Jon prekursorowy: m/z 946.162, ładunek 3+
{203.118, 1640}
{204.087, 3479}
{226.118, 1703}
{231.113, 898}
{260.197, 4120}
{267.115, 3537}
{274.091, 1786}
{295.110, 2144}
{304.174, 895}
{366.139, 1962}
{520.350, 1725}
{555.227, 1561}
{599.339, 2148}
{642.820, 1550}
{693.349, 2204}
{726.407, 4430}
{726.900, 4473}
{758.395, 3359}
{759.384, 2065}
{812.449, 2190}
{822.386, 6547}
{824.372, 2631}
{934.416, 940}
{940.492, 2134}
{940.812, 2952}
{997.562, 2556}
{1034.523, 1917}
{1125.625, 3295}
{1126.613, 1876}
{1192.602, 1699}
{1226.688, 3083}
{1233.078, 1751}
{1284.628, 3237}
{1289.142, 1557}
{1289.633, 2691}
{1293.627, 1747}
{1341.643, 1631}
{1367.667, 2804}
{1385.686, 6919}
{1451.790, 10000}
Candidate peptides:
1. FRKPYNVESYTPQTQGKYEFILK (confidence 0.90)
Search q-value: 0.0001 | Precursor neutral mass: 2835.464 Da | Stretches of unproven order: F1-R2, K3-E8, S9-Y10, P12-Q13, G16-K17, Y18-E19, F20-I21, L22-K23
Assigned peaks:
| m/z | ion |
|---|---|
| 260.197 | y2 |
| 520.350 | y4 |
| 812.449 | y6 |
| 997.562 | y8 |
| 1125.625 | y9 |
| 1226.688 | y10 |
| 1451.790 | y12 |
| 726.407 | y12^2+ |
| 304.174 | b2 |
| 1034.523 | b8 |
| 1284.628 | b10 |
| 642.820 | b10^2+ |
| 1385.686 | b11 |
| 693.349 | b11^2+ |
| 1289.142 | b21^2+ |
| 1367.667 | b11-18 |
| 940.492 | precursor-17^3+ |
| 226.118 | PQ internal |
| 1289.633 | b21^2+ iso1 |

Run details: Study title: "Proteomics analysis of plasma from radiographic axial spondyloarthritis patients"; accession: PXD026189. Species: Homo sapiens. Sample details: material: depleted plasma; treatment: adalimumab; clinical group: axial spondyloarthritis, responder. Digestion of the proteins employed trypsin. The spectra were recorded on Q Exactive HF.